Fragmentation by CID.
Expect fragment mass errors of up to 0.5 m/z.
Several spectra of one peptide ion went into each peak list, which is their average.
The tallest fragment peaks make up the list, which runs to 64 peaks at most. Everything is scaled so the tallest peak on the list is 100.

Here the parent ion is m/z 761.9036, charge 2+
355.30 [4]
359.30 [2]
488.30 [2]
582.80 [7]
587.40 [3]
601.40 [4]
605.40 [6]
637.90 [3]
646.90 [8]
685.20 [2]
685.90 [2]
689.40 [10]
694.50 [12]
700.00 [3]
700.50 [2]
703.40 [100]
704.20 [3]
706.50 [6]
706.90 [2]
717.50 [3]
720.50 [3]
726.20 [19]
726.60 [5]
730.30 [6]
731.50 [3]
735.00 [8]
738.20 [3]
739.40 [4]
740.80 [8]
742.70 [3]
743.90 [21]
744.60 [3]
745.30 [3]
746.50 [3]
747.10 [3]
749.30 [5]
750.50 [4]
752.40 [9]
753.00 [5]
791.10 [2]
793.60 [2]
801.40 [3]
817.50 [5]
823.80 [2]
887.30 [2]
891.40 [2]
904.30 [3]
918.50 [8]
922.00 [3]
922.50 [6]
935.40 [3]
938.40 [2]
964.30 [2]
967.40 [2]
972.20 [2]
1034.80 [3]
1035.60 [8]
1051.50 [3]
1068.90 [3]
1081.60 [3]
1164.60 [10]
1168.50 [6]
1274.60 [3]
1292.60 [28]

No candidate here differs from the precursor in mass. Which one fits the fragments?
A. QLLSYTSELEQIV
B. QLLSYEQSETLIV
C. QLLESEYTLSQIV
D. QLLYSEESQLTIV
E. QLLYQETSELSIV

QLLSYTSELEQIV, candidate A. How many b and y ions match? 16 for A, 6 for B, 8 for C, 5 for D and 4 for E.

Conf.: 99%
Peaks accounted for:
- b11, 1292.60
- b6-NH3, 689.40
- b10, 1164.60
- p-H2O^2, 752.40
- y8, 918.50
- b9, 1035.60
- b6, 706.50
- b8, 922.50
- b5, 605.40
- y7, 817.50
- y5, 601.40
- b3, 355.30
- y9, 1081.60
- b11-H2O, 1274.60
- b5-H2O, 587.40
- y4, 488.30
- y3, 359.30